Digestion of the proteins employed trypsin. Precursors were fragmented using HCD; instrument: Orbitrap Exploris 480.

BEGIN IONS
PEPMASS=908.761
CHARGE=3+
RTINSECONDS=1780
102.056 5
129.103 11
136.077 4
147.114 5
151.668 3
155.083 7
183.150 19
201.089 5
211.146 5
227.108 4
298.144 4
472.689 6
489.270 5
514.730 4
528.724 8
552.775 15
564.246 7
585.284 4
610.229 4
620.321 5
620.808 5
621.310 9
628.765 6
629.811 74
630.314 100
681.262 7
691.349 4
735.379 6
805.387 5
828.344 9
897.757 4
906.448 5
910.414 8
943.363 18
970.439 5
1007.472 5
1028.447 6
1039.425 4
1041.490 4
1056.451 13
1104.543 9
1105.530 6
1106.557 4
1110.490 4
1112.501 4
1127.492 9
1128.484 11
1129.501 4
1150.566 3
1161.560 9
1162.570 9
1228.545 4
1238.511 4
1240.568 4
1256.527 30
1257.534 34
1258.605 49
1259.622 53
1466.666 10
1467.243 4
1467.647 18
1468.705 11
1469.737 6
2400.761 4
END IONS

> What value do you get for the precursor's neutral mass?
2723.261 Da, obtained as 3 × (m/z − 1.00728).

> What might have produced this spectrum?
{"NQDHDAFDLAEPIPGPTTNAMAEAAK": "almost certain"}

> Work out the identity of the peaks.
102.056 [immonium E]; 129.103 [y1-H2O]; 147.114 [y1]; 155.083 [internal-PG]; 183.150 [internal-PI-CO]; 201.089 [internal-AE]; 211.146 [internal-PI]; 298.144 [internal-AEP]; 489.270 [y5]; 528.724 [b9++]; 552.775 [y11++]; 564.246 [b10++]; 610.229 [b5]; 620.321 [y6]; 620.808 [y13-H2O++]; 621.310 [y13-NH3++]; 628.765 [b11++]; 629.811 [y13++]; 630.314 [y13++ iso1]; 681.262 [b6]; 691.349 [y7]; 805.387 [y8]; 828.344 [b7]; 906.448 [y9]; 943.363 [b8]; 1028.447 [a9]; 1039.425 [b9-NH3]; 1056.451 [b9]; 1104.543 [y11]; 1106.557 [y22-H2O++]; 1127.492 [b10]; 1161.560 [y12]; 1162.570 [y12 iso1]; 1238.511 [b11-H2O]; 1256.527 [b11]; 1257.534 [b11 iso1]; 1258.605 [y13]; 1466.666 [b13]

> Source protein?
Acyltransferase (C3Y92_15525, A0A4P6HMX0, Solidesulfovibrio carbinolicus), residues 54 to 79.

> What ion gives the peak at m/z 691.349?
The signal at m/z 691.349 corresponds to y7, namely the last 7 residues (AMAEAAK), charge 1+.